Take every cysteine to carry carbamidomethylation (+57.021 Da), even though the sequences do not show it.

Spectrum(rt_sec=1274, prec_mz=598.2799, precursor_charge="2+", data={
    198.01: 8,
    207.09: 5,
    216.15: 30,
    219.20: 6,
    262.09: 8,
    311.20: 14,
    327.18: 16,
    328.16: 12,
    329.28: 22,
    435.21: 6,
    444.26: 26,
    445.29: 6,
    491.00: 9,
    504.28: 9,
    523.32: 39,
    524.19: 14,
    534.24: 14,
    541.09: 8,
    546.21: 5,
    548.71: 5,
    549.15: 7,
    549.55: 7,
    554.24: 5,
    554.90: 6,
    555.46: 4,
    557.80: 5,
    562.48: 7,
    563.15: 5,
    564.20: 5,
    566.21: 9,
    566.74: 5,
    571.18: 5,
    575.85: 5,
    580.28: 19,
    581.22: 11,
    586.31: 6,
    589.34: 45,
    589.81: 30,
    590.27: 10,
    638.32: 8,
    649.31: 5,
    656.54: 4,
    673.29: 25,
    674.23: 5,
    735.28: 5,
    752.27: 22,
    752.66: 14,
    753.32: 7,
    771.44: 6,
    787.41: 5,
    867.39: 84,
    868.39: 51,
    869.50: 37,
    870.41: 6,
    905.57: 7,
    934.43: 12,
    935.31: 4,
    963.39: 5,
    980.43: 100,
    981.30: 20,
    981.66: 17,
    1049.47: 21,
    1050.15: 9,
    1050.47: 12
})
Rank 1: SKIDNDNFDK
Match confidence: 99%
Modified residues: none
Calculated mass: 1194.5517 Da
Intensity explained: 62%
Backbone bonds with an ion: 9 of 9
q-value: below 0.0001
Neutral mass: 1194.545 Da
Residues whose order the peaks leave open: none
What each peak is: 216.15 -> b2+; 262.09 -> y2+; 311.20 -> b3-H2O+; 329.28 -> b3+; 444.26 -> b4+; 445.29 -> b4+ 13C; 491.00 -> y8++; 523.32 -> y4+; 524.19 -> y4+ 13C; 554.90 -> y9++; 589.34 -> p-H2O++; 638.32 -> y5+; 673.29 -> b6+; 674.23 -> b6+ 13C; 735.28 -> y6-NH3+; 752.27 -> y6+; 787.41 -> b7+; 867.39 -> y7+; 868.39 -> y7+ 13C; 934.43 -> b8+; 935.31 -> b8+ 13C; 963.39 -> y8-NH3+; 980.43 -> y8+; 981.30 -> y8+ 13C; 1049.47 -> b9+

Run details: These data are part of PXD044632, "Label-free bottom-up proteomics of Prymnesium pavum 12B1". This sample is of Prymnesium parvum origin. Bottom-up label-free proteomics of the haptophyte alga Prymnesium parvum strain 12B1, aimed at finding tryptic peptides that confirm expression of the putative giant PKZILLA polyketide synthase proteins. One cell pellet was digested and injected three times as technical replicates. Recorded for this sample: strain: 12B1; material: lyophilized cell pellet; extract: tryptic peptides (urea/SDS lysate). The protein sample was treated with trypsin for digestion. Note that the data were acquired on Orbitrap Fusion with CID fragmentation. Expect fragment mass errors of up to 0.5 m/z.